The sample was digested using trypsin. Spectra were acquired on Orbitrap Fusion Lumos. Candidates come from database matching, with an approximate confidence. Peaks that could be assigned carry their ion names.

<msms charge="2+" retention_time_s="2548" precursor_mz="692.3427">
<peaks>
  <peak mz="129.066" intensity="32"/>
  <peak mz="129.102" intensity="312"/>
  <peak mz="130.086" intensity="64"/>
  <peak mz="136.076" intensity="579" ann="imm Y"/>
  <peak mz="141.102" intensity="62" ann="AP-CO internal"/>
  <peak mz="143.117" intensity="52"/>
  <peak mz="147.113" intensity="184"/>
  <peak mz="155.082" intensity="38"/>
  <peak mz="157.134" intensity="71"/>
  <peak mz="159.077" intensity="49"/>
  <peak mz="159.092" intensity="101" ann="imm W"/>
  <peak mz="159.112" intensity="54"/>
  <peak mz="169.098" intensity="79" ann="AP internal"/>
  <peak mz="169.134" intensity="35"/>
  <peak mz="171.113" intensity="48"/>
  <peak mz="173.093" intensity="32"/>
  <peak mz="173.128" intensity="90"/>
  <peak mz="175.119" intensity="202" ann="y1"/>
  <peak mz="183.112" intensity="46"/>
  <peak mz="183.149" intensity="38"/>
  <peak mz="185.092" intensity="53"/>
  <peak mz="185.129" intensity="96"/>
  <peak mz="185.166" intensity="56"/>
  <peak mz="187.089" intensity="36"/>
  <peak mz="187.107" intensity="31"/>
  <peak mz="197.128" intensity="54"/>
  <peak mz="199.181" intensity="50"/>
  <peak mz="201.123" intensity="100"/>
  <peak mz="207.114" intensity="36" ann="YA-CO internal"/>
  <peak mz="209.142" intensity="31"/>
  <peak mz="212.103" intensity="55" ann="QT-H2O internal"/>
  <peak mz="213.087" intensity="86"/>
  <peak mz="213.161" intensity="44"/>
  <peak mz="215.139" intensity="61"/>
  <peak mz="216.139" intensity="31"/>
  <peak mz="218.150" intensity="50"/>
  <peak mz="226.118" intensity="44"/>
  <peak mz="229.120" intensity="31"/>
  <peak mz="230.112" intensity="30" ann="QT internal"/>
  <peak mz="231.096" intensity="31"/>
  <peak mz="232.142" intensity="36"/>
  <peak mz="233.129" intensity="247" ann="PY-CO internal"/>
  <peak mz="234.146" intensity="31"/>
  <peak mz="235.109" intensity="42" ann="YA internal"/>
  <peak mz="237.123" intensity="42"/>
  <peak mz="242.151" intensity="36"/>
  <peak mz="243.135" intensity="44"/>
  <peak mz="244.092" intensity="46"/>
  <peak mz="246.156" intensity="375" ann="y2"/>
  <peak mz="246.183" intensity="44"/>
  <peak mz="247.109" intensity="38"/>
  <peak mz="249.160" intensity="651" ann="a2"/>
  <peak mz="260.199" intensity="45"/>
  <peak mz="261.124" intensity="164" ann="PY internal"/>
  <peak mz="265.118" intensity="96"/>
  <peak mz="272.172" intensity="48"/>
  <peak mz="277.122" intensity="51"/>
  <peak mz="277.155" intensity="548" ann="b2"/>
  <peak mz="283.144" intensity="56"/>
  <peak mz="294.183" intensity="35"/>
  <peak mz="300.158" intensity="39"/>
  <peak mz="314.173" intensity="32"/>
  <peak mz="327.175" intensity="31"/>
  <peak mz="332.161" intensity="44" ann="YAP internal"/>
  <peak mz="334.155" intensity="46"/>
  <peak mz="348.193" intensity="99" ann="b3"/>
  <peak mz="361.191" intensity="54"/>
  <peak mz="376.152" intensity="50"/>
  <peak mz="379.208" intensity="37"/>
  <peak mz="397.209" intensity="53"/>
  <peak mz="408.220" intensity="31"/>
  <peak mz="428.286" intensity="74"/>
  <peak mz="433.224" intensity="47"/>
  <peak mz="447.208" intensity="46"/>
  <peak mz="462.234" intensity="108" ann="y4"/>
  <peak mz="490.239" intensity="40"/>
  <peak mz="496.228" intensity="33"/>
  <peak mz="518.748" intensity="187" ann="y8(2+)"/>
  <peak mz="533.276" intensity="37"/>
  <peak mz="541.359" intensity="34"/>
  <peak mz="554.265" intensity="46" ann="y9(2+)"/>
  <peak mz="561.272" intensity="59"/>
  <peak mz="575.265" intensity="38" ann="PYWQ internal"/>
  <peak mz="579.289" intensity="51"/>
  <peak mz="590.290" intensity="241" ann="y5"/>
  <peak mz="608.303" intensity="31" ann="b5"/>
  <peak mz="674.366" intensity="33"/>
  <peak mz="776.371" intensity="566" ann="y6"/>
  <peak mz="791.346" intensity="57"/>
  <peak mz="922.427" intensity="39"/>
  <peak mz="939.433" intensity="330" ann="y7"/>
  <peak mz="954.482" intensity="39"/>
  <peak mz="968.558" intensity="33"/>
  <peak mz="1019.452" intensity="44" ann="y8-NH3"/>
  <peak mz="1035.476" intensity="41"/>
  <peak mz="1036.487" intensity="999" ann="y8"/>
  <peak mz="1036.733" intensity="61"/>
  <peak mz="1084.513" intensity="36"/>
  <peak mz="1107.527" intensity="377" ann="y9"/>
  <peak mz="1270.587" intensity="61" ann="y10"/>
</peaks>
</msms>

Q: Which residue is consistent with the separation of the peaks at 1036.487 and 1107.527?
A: The distance between the peaks is 71.040, which fits the residue mass of alanine (A), 71.037.

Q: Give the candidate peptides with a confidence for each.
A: LYAPYWQTDAR (prob. 99%)

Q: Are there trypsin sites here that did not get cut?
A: No missed cleavages.

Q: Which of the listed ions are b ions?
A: b2, b3 and b5.

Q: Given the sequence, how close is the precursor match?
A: The calculated m/z comes out at 692.3382, for an error of +6.5 ppm.

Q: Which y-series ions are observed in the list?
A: y1, y2, y4, y5, y6, y7, y8, y9 and y10.